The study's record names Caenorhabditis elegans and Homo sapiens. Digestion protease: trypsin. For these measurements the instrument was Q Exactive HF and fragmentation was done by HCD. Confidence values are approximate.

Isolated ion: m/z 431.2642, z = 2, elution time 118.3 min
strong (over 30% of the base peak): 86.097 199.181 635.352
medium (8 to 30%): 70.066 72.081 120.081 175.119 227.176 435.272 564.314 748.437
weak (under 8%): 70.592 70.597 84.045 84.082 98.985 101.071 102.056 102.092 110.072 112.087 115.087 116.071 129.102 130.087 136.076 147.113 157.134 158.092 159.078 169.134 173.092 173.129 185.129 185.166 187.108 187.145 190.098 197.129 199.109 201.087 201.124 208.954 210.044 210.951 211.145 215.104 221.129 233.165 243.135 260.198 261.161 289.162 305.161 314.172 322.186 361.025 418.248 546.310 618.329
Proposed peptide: LLAELFR
ID confidence: firm
PTMs: none
Chemical formula: C41H68N10O10
Calculated mass: 860.5120 Da
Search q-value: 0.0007
What each peak is: 84.045 immonium E-H2O, 86.097 immonium L/I, 102.056 immonium E, 112.087 immonium R-NH3, 120.081 immonium F, 157.134 internal LA-CO, 158.092 y1-NH3, 173.092 internal AE-CO, 175.119 y1, 185.129 internal LA, 199.181 a2, 201.087 internal AE, 227.176 b2, 233.165 internal LF-CO, 243.135 internal EL, 261.161 internal LF, 305.161 y2-NH3, 314.172 internal LAE, 322.186 y2, 418.248 y3-NH3, 435.272 y3, 564.314 y4, 618.329 y5-NH3, 635.352 y5, 748.437 y6